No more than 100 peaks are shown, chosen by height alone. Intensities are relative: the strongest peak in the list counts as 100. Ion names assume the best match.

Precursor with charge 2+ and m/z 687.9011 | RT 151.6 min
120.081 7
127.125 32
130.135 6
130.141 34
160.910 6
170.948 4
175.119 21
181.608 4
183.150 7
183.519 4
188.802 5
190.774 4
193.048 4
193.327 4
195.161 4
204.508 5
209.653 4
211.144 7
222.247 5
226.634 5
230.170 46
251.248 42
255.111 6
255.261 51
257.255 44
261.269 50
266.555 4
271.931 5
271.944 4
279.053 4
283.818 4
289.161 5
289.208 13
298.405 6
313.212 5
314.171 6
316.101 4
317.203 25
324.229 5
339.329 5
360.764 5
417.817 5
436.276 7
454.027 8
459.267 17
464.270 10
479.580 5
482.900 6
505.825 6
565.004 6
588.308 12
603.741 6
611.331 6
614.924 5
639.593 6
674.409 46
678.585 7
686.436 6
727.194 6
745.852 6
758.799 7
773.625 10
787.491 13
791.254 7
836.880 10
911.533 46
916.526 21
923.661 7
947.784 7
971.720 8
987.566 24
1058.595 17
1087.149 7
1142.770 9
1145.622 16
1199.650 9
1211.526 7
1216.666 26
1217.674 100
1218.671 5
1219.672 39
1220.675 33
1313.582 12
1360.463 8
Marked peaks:
  175.119 y1 +R
  289.161 y2 +N
  459.267 y4 +AV
  588.308 y5 +E
  911.533 y8 +PLL
  1058.595 y9 +F
  317.203 b1 +[+229.1629]-S
  464.270 b2 +F
  674.409 b4 +PL
  787.491 b5 +L
  916.526 b6 +E
  987.566 b7 +A
  289.208 a1
  436.276 a2
  314.171 internal-LEA
  324.229 internal-PLL
  120.081 immonium F
  230.170 cleaved tag
  127.125 reporter ion
  130.135 reporter ion
  130.141 reporter ion
Proposed peptides: {"[+229.1629]-SFPLLEAVNR": "99%"}
Elemental formula: C60[13C]4H104N15[15N]O17
Calculated mass: 1373.7870 Da
Precursor mass error: +0.5 ppm
Observed mass: 1373.788 Da

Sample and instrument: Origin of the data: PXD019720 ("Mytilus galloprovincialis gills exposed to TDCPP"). The biological material was derived from Mytilus galloprovincialis. Conditions of this sample: run type: fraction series; material: gills; mixed conditions: control, solvent control (acetone) and TDCPP 10 µg/L at 7 and 28 days; extract: high pH reversed-phase peptide fraction; fraction: fraction 7. The digestion used trypsin. MS instrument: LTQ Orbitrap Elite.